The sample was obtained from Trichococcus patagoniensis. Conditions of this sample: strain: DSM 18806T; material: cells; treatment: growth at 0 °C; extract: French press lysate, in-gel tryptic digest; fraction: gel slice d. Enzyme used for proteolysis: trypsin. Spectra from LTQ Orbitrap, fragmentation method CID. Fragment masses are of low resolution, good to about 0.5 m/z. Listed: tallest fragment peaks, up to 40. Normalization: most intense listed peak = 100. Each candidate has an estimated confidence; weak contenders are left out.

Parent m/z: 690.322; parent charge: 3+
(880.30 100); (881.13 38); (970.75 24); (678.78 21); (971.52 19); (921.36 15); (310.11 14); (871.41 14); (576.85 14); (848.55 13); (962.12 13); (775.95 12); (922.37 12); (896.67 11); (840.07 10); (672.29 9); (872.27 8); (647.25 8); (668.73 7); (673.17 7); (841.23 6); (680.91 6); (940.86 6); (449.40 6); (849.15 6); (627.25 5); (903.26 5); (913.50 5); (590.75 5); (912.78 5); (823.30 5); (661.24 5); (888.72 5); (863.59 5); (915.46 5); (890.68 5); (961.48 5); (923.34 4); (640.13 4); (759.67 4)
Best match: KVC(+57.02)YFC(+57.02)ANHIDHVDYK
Est. probability: 99%
Cleavages seen: 6 of 15
Protein's organism: Trichococcus patagoniensis
Precursor neutral mass: 2067.944 Da
Stretches of unproven order: C3-H9, H12-D14, Y15-K16
Labelled peaks: 880.30 (b_14²⁺), 970.75 (y_15²⁺), 921.36 (y_14²⁺), 310.11 (y_2), 871.41 (y_7-H2O or b_14-H2O²⁺), 962.12 (b_15²⁺ or y_15-H2O²⁺), 647.25 (b_10²⁺), 590.75 (b_9²⁺), 661.24 (y_5)